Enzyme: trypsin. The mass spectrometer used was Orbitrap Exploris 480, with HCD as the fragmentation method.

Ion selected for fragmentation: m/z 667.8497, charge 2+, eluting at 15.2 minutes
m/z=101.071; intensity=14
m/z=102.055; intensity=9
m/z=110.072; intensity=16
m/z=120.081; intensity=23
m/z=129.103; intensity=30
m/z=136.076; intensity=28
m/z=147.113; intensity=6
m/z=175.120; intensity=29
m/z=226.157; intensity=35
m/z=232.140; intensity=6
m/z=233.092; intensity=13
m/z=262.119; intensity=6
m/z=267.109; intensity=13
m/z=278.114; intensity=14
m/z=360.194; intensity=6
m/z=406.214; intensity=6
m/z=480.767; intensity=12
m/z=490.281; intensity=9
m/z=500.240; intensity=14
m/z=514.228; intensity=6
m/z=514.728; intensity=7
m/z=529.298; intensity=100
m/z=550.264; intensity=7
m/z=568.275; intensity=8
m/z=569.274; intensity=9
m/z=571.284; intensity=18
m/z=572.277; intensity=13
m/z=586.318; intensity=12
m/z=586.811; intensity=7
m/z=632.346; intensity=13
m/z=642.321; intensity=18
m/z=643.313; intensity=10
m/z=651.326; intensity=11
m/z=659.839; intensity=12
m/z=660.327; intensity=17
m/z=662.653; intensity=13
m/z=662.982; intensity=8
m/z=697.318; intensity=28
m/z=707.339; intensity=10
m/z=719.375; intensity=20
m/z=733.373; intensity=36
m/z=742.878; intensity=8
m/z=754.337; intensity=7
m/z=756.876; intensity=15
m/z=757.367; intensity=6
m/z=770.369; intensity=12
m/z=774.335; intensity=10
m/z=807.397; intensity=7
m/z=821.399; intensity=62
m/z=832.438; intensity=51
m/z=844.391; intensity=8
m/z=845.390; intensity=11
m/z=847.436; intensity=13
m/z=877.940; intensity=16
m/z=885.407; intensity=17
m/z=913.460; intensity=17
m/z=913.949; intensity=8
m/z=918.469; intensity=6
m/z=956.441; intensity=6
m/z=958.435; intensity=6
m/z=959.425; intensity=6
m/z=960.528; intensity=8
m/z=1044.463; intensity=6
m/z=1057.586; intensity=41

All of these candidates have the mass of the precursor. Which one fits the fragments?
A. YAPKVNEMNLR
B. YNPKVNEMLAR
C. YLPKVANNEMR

Option B.

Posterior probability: 99%
Annotation: imm. E at 102.06; imm. Y at 136.08; y(1) at 175.12; b(2) at 278.11; y(8) 2+ at 480.77; y(4) at 490.28; y(9) 2+ at 529.30; b(10)-NH3 2+ at 572.28; y(10) 2+ at 586.32; y(6) at 733.37; y(7) at 832.44; b(8)-H2O at 958.44; b(8)-NH3 at 959.43; y(8) at 960.53; y(9) at 1057.59
Probably mixed in: HETSLEFNSADQAAGMHR, charge 3, m/z 667.64; its peaks: b(2) at 267.11; y(4) at 500.24; b(5) at 568.28; y(6) at 642.32; b(6) at 697.32; b(7) at 844.39; y(8) at 885.41; y(9) at 956.44